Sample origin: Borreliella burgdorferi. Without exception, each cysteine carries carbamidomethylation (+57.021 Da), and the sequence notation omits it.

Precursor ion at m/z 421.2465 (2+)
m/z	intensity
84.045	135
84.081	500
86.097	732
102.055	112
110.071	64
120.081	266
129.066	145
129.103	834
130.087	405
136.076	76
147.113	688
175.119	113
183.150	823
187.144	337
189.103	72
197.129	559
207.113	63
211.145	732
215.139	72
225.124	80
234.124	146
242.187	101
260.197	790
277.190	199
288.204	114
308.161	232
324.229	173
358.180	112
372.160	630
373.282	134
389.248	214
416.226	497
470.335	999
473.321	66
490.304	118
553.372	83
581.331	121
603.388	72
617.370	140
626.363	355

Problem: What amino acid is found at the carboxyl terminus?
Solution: Lysine (K)

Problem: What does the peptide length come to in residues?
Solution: 7 amino acid residues.

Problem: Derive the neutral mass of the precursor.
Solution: 840.478 Da [(m/z − 1.00728) × 2].

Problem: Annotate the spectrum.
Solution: [(147.113, "y1 +K"), (260.197, "y2 +I"), (373.282, "y3 +I"), (470.335, "y4 +P"), (617.370, "y5 +M[+15.9949]"), (225.124, "b2 +[-18.0106]-EI"), (372.160, "b3 +M[+15.9949]"), (129.103, "y1-18"), (130.087, "y1-17"), (242.187, "y2-18"), (553.372, "y5-64"), (207.113, "b2-18"), (308.161, "b3-64"), (84.045, "a1"), (197.129, "a2"), (389.248, "precursor-64(2+)"), (183.150, "PI-28 internal"), (211.145, "PI internal"), (324.229, "PII internal"), (358.180, "IM[+15.9949]P internal"), (84.081, "immonium K-17"), (86.097, "immonium L/I"), (102.055, "immonium E")]

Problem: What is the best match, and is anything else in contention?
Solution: [-18.0106]-EIM[+15.9949]PIIK (almost certain)